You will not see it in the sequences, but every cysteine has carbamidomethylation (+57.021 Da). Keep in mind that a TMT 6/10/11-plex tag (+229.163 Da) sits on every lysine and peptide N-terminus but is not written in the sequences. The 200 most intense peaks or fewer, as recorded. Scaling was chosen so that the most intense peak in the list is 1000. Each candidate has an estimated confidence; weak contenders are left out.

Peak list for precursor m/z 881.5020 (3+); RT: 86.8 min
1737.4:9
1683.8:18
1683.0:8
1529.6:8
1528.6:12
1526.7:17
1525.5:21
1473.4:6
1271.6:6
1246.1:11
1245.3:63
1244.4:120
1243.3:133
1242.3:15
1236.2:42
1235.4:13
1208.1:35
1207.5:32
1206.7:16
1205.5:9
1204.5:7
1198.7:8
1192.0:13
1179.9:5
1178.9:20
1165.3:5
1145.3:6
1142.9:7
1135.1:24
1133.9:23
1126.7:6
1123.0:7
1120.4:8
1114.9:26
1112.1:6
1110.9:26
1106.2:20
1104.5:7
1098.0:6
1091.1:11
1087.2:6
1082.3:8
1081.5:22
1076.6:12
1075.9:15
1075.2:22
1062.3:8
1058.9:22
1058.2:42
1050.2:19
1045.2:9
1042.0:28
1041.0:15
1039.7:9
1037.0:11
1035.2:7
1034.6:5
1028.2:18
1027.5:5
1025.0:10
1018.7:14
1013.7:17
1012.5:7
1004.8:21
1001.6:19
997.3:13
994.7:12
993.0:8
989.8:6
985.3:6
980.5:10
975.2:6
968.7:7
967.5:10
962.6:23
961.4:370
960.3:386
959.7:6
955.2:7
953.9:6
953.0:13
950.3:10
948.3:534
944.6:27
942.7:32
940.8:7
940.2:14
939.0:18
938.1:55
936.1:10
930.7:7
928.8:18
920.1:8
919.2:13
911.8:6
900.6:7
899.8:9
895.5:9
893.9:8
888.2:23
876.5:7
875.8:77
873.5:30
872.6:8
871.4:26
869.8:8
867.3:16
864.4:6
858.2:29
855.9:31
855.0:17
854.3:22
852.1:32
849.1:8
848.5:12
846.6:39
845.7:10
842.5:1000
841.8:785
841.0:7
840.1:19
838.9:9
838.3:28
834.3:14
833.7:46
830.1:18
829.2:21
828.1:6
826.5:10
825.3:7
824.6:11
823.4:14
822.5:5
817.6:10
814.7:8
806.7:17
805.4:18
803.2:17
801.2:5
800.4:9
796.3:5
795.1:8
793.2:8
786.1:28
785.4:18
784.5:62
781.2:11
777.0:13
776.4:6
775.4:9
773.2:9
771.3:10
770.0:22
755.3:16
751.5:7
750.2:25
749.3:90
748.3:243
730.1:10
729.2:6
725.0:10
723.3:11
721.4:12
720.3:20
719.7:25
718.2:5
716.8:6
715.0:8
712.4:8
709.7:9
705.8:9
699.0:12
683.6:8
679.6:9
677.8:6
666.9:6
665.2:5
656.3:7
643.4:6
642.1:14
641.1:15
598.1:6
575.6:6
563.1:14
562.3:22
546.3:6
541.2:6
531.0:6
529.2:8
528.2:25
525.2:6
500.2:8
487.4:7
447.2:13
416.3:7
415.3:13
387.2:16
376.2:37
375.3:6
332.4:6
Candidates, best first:
#1 GQIINVLNKEDPDWWK (prob. 0.99)
Mods: only the fixed ones | Elemental formula: C114[13C]12H195N26[15N]3O32 | Theoretical neutral mass: 2641.4837 Da | Intensity explained: 37% | Bond coverage: 11 of 15 | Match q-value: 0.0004 | From protein: Intersectin-1 (Itsn1, Q9Z0R4) | Position in protein: 1172-1187 | Residues the ladder does not order: Q2-I3, I4-N5, K9-E10, P12-D13
Ions assigned:
m/z 376.2: y1
m/z 562.3: y2
m/z 748.3: y3
m/z 960.3: y5
m/z 838.3: y9++
m/z 944.6: y11++
m/z 1058.2: y13++
m/z 786.1: y15+++
m/z 528.2: b3
m/z 854.3: b6
m/z 1081.5: b8
m/z 784.5: b10++
m/z 841.8: b11++
m/z 948.3: b13++
m/z 1133.9: b15++
m/z 529.2: b3 iso1
m/z 749.3: y3 iso1

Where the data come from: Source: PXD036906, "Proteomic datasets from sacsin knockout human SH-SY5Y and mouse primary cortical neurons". The sample was prepared from Mus musculus. The peptides come from proteins digested with trypsin. Which fragmentation method? CID. Fragments were measured at unit resolution, so match them within 0.5 m/z.